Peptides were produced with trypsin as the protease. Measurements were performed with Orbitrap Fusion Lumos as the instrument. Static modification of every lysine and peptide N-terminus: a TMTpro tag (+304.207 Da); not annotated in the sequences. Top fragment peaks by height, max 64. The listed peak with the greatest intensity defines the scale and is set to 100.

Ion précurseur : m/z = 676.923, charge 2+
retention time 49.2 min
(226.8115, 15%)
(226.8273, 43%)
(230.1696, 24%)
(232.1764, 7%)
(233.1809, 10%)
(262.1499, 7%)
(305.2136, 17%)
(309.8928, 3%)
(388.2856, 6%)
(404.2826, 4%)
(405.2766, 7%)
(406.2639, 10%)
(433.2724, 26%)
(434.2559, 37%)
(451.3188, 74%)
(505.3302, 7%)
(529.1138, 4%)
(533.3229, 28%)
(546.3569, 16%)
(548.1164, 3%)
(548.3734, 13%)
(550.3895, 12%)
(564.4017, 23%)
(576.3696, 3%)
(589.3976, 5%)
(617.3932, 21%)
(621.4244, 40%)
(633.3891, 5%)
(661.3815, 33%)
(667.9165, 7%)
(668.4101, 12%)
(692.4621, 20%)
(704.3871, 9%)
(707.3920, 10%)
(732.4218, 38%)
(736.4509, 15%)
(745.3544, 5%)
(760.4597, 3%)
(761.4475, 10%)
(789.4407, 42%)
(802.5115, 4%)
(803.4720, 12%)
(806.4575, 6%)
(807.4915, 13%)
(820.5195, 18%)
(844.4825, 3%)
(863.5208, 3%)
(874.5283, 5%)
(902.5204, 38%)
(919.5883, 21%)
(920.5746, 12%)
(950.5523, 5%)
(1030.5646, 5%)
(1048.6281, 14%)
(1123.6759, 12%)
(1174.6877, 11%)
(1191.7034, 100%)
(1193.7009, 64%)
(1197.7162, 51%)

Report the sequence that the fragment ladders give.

Since the precursor at m/z 676.923 has charge 2+, its neutral mass is 1351.831 Da.

The y ladder begins at 19.018 (water plus a proton) and is read from the C-terminus:
y1 451.3188: +432.3010 = K(+304.21)
y2 550.3895: +99.0707 = V
y3 621.4244: +71.0349 = A
y4 736.4509: +115.0265 = possibly D
y5 807.4915: +71.0406 = A
y6 920.5746: +113.0831 = L/I
The last y ion falls 432.26 short of MH+, which corresponds to Q with the terminal +304.21

From a start of one proton (1.007), the b ions read from the N-terminal end:
b1 433.2724: +432.2651 = Q with the terminal +304.21
b2 546.3569: +113.0845 = L/I
b3 617.3932: +71.0363 = A
b4 732.4218: +115.0286 = possibly D
b6 902.5204: +170.0986 = a mass that would fit A + V, or G + L/I
Subtract the last b ion from the whole peptide (MH+, less water): 432.31 = K(+304.21)

Combined: QLA{115.0286}AVK. These steps give only the mass of each gap. I and L are not distinguished.

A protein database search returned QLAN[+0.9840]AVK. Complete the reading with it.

115.0286: N[+0.9840], 115.027 by calculation
Whole peptide: calculated 1351.832 Da, measured 1351.831.

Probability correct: 0.95
Explained peaks: [(451.3188, "y1"), (621.4244, "y3"), (732.4218, "b4"), (902.5204, "b6"), (433.2724, "b1"), (617.3932, "b3"), (305.2136, "cleaved tag"), (546.3569, "b2"), (736.4509, "y4"), (807.4915, "y5"), (920.5746, "y6"), (668.4101, "precursor-NH3++"), (550.3895, "y2"), (405.2766, "a1"), (667.9165, "precursor-H2O++"), (589.3976, "a3"), (874.5283, "a6")]